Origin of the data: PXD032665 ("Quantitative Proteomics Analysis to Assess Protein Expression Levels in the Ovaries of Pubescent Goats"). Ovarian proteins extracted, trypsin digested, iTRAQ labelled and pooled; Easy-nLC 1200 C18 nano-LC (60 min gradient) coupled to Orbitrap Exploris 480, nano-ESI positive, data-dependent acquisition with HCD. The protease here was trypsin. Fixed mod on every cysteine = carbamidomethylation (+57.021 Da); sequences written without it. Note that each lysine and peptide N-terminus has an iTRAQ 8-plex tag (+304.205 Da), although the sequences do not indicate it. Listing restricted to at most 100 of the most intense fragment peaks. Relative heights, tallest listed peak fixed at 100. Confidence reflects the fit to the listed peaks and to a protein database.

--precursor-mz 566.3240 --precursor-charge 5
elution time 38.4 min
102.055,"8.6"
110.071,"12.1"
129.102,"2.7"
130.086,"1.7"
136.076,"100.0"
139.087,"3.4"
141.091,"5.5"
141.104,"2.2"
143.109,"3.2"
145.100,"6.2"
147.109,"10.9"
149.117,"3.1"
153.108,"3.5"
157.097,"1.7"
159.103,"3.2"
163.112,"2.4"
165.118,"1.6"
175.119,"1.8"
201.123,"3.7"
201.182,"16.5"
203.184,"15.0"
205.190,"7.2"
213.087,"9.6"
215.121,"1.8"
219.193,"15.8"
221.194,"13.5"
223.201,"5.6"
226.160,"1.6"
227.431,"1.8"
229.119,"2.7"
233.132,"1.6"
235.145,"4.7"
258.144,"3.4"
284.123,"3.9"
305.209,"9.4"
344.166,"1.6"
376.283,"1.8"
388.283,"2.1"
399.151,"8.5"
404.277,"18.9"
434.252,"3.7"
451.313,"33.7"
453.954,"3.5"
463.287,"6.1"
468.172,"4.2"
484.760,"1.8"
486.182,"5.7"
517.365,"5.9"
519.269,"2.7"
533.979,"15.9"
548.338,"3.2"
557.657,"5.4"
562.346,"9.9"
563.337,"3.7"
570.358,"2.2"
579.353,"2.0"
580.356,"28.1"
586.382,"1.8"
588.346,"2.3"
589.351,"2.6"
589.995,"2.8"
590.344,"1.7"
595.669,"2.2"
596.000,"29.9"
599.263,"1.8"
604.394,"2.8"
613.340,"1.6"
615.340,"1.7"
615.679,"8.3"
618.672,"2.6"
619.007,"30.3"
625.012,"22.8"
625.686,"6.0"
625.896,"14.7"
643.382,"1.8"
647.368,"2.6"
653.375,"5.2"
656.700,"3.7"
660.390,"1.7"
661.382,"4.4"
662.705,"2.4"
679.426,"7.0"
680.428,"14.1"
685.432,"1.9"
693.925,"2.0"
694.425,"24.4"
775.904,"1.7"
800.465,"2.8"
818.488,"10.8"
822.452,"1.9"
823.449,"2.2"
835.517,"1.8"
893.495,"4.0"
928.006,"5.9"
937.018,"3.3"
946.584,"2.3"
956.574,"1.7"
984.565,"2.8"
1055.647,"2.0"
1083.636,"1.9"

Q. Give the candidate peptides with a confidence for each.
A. VISVDKHPDADSLYVEK (high)

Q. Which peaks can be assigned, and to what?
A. 102.055 -> imm. E | 110.071 -> imm. H | 136.076 -> imm. Y | 201.123 -> internal IS | 213.087 -> internal PD | 226.160 -> y1²⁺ | 229.119 -> internal VE | 284.123 -> internal PDA | 305.209 -> cleaved tag | 376.283 -> a1 | 399.151 -> internal PDAD | 404.277 -> b1 | 451.313 -> y1 | 463.287 -> b7³⁺ | 486.182 -> internal PDADS | 517.365 -> b2 | 533.979 -> b9³⁺ | 557.657 -> b10³⁺ | 562.346 -> y2-H2O | 580.356 -> y2 | 586.382 -> b3-H2O | 596.000 -> b11³⁺ | 599.263 -> internal PDADSL | 604.394 -> b3 | 625.012 -> b12³⁺ | 625.896 -> b6²⁺ | 662.705 -> b13³⁺ | 679.426 -> y3 | 694.425 -> b7²⁺ | 800.465 -> b9²⁺ | 818.488 -> b5 | 893.495 -> b11²⁺ | 928.006 -> b12-H2O²⁺ | 937.018 -> b12²⁺

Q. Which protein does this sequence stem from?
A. Tyrosine--tRNA ligase (YARS1, A0A452EL91), residues 375 to 391; the same sequence is also encoded elsewhere (other genes: 1).